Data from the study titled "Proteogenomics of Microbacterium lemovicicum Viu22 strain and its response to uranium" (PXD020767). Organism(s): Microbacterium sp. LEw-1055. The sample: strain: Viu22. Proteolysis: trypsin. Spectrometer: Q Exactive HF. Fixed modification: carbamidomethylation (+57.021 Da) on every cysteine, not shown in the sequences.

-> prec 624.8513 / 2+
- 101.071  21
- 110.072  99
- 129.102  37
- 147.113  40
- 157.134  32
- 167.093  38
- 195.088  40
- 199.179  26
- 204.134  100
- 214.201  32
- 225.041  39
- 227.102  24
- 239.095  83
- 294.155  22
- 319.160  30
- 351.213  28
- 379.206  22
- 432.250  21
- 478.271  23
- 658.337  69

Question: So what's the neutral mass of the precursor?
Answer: 1247.688 Da, from (m/z − 1.00728) × 2.

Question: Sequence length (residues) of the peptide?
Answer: 12 residues long.

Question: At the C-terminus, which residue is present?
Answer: Lysine (K).

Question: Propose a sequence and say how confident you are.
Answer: AIGHVLPELN[Deamidated]GK (confident)

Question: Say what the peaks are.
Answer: y2 (204.134), imm(H) (110.072), y6 (658.337), internal GH (195.088), y1 (147.113), internal GH-CO (167.093), y1-H2O (129.102), a2 (157.134), y3 (319.160), a4 (351.213), internal PE (227.102), b5 (478.271), internal GHV (294.155), b4 (379.206), y4 (432.250)

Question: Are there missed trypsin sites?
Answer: No.

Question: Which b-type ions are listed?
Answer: b4 and b5.

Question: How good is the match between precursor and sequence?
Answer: From the calculated m/z, 624.8510, an error of +0.5 ppm follows.

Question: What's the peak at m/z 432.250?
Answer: Ion y4 is the peak at m/z 432.250: the last 4 residues (LNGK), charge 1+.